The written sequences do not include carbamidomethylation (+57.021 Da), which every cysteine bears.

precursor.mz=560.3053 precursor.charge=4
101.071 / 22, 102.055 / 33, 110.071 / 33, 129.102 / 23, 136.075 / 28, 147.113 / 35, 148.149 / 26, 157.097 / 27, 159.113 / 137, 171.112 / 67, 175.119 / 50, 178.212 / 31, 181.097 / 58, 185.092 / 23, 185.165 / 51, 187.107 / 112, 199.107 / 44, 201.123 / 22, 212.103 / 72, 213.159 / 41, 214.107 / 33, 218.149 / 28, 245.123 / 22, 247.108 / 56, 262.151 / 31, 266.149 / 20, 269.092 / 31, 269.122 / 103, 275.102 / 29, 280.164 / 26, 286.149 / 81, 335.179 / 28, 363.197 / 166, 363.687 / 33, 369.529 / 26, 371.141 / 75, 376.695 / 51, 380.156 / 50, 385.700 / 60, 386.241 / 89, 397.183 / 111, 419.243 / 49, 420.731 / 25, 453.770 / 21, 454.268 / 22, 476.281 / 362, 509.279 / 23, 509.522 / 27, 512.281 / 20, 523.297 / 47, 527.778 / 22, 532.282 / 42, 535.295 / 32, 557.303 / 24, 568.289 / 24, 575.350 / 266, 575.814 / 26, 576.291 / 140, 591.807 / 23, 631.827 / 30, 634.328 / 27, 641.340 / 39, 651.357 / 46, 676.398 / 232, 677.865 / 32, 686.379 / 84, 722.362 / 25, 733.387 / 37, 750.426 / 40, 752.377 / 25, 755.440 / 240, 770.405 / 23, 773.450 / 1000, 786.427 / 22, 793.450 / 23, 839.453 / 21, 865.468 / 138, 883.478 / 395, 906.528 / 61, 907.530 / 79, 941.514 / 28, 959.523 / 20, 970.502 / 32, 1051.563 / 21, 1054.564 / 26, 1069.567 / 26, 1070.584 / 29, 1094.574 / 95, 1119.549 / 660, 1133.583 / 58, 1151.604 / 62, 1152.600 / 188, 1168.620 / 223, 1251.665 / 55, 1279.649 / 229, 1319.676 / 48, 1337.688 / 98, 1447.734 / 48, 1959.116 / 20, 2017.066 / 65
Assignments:
mz,ion
101.071,immonium Q
110.071,immonium H
157.097,internal SP-CO
159.113,a2
171.112,internal PT-CO
175.119,y1
181.097,internal PT-H2O
185.092,internal SP
185.165,internal VL-CO
187.107,b2
199.107,internal PT
201.123,internal LS
212.103,internal PN
213.159,internal VL
245.123,y2-NH3
262.151,y2
266.149,b3-H2O
269.122,internal PNG
363.197,y3
397.183,internal PNGQ
476.281,y4
535.295,b10²⁺
575.350,y5
676.398,y6
755.440,y7-H2O
773.450,y7
1051.563,b10-H2O
1054.564,y10-H2O
1069.567,b10
1151.604,y11-H2O
1152.600,y11-NH3
1319.676,b13-H2O
1337.688,b13
1447.734,b14-H2O
Match: VSPPLSHHTLPNGQPTVLTSR (secure, 99%)
PTMs: none | Intensity explained: 49% | Backbone bonds with an ion: 10 of 20 | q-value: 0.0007

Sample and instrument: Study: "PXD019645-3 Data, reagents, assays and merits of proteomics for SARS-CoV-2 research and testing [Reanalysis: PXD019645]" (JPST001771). Sample conditions: material: cells. The digesting enzyme was trypsin. Mass spectrometer: Orbitrap Fusion Lumos.